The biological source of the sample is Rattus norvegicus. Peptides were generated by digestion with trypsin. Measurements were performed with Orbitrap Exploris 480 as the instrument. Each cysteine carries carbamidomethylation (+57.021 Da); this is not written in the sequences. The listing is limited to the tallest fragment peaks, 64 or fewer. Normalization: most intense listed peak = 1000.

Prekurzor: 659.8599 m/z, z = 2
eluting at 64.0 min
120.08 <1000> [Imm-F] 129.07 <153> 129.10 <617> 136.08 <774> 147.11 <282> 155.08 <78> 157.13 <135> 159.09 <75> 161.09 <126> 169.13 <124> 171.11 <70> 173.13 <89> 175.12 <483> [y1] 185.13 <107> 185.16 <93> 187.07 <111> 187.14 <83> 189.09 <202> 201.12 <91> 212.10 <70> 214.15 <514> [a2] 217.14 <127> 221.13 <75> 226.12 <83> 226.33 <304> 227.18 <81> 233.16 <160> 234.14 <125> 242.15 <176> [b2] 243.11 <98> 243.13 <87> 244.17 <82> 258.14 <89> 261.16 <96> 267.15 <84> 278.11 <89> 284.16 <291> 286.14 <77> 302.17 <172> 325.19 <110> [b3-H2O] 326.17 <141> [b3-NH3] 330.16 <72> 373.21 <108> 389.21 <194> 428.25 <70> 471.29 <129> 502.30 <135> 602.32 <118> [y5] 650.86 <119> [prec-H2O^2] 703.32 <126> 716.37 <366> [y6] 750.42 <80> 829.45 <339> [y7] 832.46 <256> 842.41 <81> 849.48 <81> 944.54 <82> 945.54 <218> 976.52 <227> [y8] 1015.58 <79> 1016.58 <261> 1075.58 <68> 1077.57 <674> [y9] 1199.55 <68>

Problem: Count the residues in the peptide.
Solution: Residue count: 11.

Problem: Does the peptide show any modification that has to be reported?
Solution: No.

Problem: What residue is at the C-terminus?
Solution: R = arginine.

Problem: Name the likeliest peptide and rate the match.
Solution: {"QITFLNAQIDR": "very strong, 99%"}

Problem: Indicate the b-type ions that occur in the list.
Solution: b2.